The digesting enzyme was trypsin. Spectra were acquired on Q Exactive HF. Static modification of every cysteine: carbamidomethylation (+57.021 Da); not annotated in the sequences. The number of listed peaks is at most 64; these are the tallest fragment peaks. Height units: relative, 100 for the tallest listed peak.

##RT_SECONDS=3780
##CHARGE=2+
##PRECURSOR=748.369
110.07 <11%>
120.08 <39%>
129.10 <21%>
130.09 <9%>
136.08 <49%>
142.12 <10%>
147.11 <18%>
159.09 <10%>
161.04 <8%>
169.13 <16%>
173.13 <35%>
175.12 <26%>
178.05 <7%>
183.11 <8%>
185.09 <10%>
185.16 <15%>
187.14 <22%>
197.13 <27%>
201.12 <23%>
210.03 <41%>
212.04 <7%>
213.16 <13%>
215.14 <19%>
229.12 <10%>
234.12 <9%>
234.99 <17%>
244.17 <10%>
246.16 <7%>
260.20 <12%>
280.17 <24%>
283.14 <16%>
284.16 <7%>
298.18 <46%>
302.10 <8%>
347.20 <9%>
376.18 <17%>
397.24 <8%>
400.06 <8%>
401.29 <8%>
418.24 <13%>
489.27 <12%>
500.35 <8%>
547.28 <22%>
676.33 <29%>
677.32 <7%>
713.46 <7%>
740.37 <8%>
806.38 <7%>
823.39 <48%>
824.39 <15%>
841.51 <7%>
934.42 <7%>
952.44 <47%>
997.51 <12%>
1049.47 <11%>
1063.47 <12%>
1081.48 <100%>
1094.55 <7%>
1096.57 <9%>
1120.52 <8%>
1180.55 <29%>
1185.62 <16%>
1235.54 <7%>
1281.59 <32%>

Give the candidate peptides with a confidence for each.
LTTVEEFEEATAR
How sure: high, 99%
Other candidates: nothing close

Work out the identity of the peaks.
120.08 immonium F; 173.13 TV-CO internal; 175.12 y1; 183.11 TV-H2O internal; 187.14 a2; 197.13 b2-H2O; 201.12 TV internal; 215.14 b2; 229.12 VE internal; 246.16 y2; 298.18 b3-H2O; 347.20 y3; 397.24 b4-H2O; 418.24 y4; 547.28 y5; 676.33 y6; 823.39 y7; 934.42 y8-H2O; 952.44 y8; 1063.47 y9-H2O; 1081.48 y9; 1180.55 y10; 1281.59 y11
Probable second peptide in the scan: YFDNDQNVVLIR, charge 2, m/z 748.39; its peaks: 401.29 y3; 500.35 y4; 713.46 y6; 1185.62 y10